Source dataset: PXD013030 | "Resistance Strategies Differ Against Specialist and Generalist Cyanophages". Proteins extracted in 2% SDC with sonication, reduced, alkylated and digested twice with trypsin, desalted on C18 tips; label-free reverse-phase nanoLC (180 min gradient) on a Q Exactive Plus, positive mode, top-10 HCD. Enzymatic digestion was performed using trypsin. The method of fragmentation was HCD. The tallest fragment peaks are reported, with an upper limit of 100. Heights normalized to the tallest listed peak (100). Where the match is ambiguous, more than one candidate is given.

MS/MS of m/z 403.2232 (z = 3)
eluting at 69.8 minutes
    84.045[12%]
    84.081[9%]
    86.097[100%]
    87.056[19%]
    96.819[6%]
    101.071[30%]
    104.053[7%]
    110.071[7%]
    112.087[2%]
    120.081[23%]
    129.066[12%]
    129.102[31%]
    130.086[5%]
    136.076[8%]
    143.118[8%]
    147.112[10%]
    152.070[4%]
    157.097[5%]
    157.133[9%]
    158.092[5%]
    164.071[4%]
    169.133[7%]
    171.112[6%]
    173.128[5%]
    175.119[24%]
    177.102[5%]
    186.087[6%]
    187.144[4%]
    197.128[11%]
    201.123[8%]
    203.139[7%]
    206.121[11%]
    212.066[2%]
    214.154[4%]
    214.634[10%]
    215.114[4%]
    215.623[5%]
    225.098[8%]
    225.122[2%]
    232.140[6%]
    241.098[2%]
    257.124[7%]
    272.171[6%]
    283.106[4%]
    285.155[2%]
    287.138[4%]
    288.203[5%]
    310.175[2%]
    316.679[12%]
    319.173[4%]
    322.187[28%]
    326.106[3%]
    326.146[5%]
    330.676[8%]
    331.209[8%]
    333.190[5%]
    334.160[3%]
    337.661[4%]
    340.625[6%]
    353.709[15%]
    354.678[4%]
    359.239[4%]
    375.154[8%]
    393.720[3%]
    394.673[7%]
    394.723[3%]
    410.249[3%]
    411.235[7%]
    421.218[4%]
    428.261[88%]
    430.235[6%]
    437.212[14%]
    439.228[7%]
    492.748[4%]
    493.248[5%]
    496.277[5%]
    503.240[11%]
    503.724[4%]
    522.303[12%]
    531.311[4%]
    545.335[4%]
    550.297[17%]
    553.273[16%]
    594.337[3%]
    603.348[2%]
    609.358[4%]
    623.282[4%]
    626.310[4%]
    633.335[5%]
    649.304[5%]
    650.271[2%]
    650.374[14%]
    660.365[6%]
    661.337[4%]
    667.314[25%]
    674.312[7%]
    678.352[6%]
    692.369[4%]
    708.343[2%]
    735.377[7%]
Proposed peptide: HSTINNLPVGR 99%
Modifications: none
Formula: C51H86N18O16
Error: +0.7 ppm
Explained intensity: 40%
Bond coverage: 9 of 10
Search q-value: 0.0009
Peptide ends: one end was not made by the enzyme
Peak annotations: {"L/I immonium": 86.097, "y4+": 428.261, "b6+": 667.314, "y1+": 175.119, "N immonium": 87.056, "b5+": 553.273, "y4-NH3++": 206.121, "y4++": 214.634, "b2+": 225.098, "y3+": 331.209, "H immonium": 110.071, "b4+": 439.228, "y4-NH3+": 411.235, "y2+": 232.140, "y1-NH3+": 158.092, "b6-H2O+": 649.304, "b3+": 326.146, "b4-H2O+": 421.218, "y2-NH3+": 215.114, "y4-H2O+": 410.249, "b6++": 334.160, "R-NH3 immonium": 112.087}